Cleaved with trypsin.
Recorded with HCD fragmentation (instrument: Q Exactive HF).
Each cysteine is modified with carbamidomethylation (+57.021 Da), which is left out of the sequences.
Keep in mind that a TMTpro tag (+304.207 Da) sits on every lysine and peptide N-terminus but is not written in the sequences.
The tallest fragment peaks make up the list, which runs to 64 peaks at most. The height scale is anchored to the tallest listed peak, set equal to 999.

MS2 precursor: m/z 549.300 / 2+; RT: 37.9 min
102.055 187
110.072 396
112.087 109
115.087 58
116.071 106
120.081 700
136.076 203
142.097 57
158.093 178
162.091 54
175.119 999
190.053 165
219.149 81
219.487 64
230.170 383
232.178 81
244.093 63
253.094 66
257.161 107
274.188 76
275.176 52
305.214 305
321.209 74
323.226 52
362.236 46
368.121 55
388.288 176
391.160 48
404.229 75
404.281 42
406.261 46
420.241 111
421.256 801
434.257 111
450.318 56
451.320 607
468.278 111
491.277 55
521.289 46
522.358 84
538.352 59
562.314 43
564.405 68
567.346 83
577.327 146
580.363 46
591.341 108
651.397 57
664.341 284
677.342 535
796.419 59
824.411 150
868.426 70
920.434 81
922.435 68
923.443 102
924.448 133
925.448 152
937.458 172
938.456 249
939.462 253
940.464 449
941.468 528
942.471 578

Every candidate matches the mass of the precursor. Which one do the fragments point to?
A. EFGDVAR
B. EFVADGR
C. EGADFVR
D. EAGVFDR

Option C.

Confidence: 0.99
Peaks accounted for: 102.055 (E immonium); 112.087 (R-NH3 immonium); 120.081 (F immonium); 158.093 (y1-NH3); 175.119 (y1); 244.093 (internal GAD); 257.161 (y2-NH3); 274.188 (y2); 305.214 (intact tag); 391.160 (internal GADF); 404.229 (y3-NH3); 406.261 (a1); 421.256 (y3); 434.257 (b1); 491.277 (b2); 562.314 (b3); 664.341 (y6); 677.342 (b4); 796.419 (a5); 824.411 (b5)